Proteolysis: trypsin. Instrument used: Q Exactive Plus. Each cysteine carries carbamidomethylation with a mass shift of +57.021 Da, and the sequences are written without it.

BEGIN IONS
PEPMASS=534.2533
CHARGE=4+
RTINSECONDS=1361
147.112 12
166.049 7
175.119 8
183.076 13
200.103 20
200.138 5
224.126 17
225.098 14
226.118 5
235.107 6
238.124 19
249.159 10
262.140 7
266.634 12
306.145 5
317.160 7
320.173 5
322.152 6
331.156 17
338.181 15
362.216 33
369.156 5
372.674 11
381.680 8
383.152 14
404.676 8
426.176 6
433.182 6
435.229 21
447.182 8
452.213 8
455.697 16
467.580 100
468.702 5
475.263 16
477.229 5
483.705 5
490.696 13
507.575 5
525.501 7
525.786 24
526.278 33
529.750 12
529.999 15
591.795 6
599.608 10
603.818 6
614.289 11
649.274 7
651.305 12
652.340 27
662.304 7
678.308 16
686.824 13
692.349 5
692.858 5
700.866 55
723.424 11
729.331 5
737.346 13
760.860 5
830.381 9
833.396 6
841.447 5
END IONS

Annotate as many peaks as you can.
147.112 is y1, 225.098 is b2, 238.124 is b4++, 262.140 is y2, 266.634 is b5++, 320.173 is b3-H2O, 322.152 is b6-H2O++, 331.156 is b6++, 338.181 is b3, 372.674 is b7-H2O++, 381.680 is b7++, 477.229 is y4, 507.575 is b14+++, 529.750 is parent-H2O++++, 529.999 is parent-NH3++++, 599.608 is y16+++, 614.289 is y5, 651.305 is y11++, 678.308 is y12-NH3++, 686.824 is y12++, 737.346 is y13++, 760.860 is b14++, 830.381 is y15++, 833.396 is b8

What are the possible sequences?
HSIHGETASTIRDDHSQDK
Confidence in the match: near certain, 99%